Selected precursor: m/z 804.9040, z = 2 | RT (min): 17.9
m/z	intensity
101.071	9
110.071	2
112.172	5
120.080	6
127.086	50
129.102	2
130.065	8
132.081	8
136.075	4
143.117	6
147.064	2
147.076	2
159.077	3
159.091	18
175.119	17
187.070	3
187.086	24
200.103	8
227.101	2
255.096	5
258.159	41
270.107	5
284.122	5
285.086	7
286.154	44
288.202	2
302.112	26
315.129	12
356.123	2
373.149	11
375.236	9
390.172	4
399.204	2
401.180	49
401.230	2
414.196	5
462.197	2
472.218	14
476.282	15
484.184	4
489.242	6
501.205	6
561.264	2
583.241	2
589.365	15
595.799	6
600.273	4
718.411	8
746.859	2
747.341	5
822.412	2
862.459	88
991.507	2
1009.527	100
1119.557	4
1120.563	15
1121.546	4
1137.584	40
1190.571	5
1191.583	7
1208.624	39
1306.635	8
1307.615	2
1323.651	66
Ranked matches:
- VWDAQFGSEITSLR: secure, 99%
Modifications: none
Formula: C72H109N19O23
Calculated mass: 1607.7944 Da
Intensity explained: 77%
Backbone bonds with an ion: 11 of 13
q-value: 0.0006
Source protein: WD40 repeat-containing protein (DDB_G0293070, Q54CB5)
Protein positions: 2024-2037
Species: Dictyostelium discoideum
Stretches of unproven order: V1-W2, G7-S8
Marked peaks: 1009.527: y9 | 862.459: y8 | 1323.651: y12 | 401.180: b3 | 286.154: b2 | 258.159: a2 | 1137.584: y10 | 1208.624: y11 | 302.112: internal-WD | 159.091: imm. W | 175.119: y1 | 589.365: y5 | 1120.563: y10-NH3 | 476.282: y4 | 472.218: b4 | 315.129: internal-DAQ | 373.149: internal-WDA | 375.236: y3 | 101.071: imm. Q | 718.411: y6 | 200.103: internal-AQ | 1306.635: y12-NH3 | 501.205: internal-WDAQ | 120.080: imm. F | 747.341: b6 | 600.273: b5 | 159.077: internal-DA-CO | 187.070: internal-DA | 462.197: internal-DAQF | 288.202: y2 | 746.859: y13-NH3++

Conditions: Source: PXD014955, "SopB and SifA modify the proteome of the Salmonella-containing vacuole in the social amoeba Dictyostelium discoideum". Species listed for the study: Dictyostelium discoideum and Salmonella enterica subsp. enterica serovar Typhimurium str. 14028S. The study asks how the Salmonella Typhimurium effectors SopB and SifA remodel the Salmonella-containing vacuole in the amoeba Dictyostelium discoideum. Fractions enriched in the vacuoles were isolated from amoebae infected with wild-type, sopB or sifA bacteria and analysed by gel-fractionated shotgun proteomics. Digestion was done with trypsin. The spectra come from Q Exactive, and fragmentation was by HCD.